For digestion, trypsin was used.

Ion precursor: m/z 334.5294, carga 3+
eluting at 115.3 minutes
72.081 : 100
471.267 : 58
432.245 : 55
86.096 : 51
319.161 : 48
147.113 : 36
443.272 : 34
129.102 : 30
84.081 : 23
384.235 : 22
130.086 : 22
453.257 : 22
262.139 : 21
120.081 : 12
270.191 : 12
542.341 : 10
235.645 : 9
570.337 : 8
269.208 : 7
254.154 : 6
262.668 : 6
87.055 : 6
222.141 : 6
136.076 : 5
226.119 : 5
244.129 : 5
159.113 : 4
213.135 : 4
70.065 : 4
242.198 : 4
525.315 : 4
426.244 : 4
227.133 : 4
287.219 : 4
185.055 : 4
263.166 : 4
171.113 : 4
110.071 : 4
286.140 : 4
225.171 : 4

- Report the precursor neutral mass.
  Applying (m/z − 1.00728) × 3 yields 1000.566 Da.

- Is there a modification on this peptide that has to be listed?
  Modifications to report: none.

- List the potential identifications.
  RLNSVLGDK
How sure: 99%

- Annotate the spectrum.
  immonium V: 72.081
immonium K-NH3: 84.081
immonium L/I: 86.096
immonium N: 87.055
y1-H2O: 129.102
y1-NH3: 130.086
y1: 147.113
int. LG: 171.113
b4-H2O(2+): 227.133
a2: 242.198
y2-H2O: 244.129
y2: 262.139
b2: 270.191
int. LGD: 286.140
y3: 319.161
b3: 384.235
y4: 432.245
a4: 443.272
b4-H2O: 453.257
b4: 471.267
a5: 542.341
b5: 570.337

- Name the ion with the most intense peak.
  m/z 72.081 is immonium V: the immonium ion of valine.

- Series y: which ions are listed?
  y1, y2, y3 and y4.

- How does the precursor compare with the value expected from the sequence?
  By calculation the m/z is 334.5295, which means an error of -0.2 ppm.